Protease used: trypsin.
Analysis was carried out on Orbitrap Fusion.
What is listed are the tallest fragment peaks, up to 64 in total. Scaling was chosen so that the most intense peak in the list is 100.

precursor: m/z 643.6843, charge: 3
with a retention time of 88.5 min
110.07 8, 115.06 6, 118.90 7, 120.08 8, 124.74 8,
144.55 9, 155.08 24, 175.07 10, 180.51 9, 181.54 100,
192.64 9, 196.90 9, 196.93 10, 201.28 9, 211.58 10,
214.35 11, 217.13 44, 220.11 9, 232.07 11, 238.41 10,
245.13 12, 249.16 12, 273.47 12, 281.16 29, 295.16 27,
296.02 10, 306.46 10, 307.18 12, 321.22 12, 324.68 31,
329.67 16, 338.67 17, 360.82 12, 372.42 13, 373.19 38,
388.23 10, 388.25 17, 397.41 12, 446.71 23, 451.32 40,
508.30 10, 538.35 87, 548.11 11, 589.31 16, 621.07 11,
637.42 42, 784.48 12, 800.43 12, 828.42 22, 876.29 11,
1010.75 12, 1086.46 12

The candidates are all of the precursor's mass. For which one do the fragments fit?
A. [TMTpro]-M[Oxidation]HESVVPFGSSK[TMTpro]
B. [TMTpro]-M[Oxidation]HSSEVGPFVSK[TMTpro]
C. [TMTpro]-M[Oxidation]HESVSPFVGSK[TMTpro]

[TMTpro]-M[Oxidation]HSSEVGPFVSK[TMTpro], listed as B. The b and y ions that match come to 4 for A, 8 for B and 4 for C.

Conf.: 99%
Peak identities: 110.07: H immonium | 120.08: F immonium | 295.16: b2++ | 329.67: b3-H2O++ | 338.67: b3++ | 373.19: b4-H2O++ | 446.71: b5++ | 451.32: y1 | 538.35: y2 | 589.31: b2 | 637.42: y3 | 784.48: y4 | 828.42: b5-CH4SO